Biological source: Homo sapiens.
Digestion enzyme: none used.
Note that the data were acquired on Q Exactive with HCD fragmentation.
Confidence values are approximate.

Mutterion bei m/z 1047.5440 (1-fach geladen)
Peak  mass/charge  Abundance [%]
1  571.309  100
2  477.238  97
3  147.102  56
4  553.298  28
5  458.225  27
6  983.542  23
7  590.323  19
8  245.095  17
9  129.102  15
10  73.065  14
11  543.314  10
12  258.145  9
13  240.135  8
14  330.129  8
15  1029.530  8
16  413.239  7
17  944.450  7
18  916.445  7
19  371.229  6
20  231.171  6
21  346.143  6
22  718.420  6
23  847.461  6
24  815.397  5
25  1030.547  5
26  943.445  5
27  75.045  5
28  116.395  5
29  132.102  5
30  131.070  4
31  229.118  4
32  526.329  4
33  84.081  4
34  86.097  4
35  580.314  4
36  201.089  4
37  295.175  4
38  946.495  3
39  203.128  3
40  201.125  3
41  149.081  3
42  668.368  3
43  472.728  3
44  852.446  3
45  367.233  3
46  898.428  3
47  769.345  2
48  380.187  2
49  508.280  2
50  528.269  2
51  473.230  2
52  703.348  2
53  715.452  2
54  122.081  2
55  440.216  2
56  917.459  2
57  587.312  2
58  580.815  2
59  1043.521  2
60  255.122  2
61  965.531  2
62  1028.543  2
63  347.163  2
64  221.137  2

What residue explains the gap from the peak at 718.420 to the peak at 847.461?
The residue matching the gap of 129.041 is glutamate (E), residue mass 129.043.

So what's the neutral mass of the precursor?
Computed: 1046.537 Da. Method: (m/z − 1.00728) × 1.

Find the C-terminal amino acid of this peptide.
Residue: leucine or isoleucine (L/I).

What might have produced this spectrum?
{"AEEKLPM[Oxidation]TL": 0.99}

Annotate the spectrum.
132.102 y1; 380.187 y3; 477.238 y4; 590.323 y5; 718.420 y6; 847.461 y7; 201.089 b2; 330.129 b3; 458.225 b4; 571.309 b5; 668.368 b6; 815.397 b7; 916.445 b8; 413.239 y4-CH4SO; 440.216 b4-H2O; 553.298 b5-H2O; 852.446 b8-CH4SO; 898.428 b8-H2O; 543.314 a5; 983.542 parent-CH4SO; 1029.530 parent-H2O; 240.135 internal-EK-H2O; 245.095 internal-PM[Oxidation]; 258.145 internal-EK; 346.143 internal-PM[Oxidation]T; 371.229 internal-EKL; 84.081 imm. K-NH3; 86.097 imm. L/I

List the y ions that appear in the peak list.
y1, y3, y4, y5, y6 and y7.

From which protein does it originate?
Pre-mRNA-splicing factor 18 (PRPF18, Q99633), residues 71 to 79.

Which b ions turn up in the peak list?
b2, b3, b4, b5, b6, b7 and b8.